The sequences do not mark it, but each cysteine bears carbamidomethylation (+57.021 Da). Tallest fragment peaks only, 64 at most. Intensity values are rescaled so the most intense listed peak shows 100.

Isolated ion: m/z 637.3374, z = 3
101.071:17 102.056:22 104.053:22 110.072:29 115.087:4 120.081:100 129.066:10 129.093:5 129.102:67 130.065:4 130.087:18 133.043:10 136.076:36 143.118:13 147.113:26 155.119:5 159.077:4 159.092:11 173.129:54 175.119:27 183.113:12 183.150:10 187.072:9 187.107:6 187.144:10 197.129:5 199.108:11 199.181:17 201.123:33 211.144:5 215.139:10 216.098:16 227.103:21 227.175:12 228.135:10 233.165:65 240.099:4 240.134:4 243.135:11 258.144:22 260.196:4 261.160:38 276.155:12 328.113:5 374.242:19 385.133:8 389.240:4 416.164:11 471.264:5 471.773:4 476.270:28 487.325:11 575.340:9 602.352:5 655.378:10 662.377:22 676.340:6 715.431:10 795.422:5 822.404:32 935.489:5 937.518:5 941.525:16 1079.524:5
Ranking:
1) FIILSQEGSLCSVSIEK, 0.99
Elemental formula: C84H140N20O28S; Monoisotopic mass: 1908.9867 Da; Mass error: +1.9 ppm; Cleavages seen: 11 of 16; Measured neutral mass: 1908.990 Da; Residues whose order the peaks leave open: F1-I2, S5-S9
Ions assigned: 120.081 immonium F | 129.102 y1-H2O | 233.165 a2 | 261.160 b2 | 822.404 y7 | 476.270 y4 | 147.113 y1 | 258.144 y2-H2O | 662.377 y6 | 102.056 immonium E | 374.242 b3 | 130.087 y1-NH3 | 101.071 immonium Q | 276.155 y2 | 487.325 b4 | 133.043 immonium C(cam) | 575.340 y5 | 935.489 y8 | 389.240 y3

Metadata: Material from Homo sapiens was analysed. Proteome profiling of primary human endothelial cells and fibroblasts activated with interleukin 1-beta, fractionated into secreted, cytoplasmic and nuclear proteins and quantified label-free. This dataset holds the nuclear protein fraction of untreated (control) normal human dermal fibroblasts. Digestion: trypsin. MS2 fragmentation method: HCD.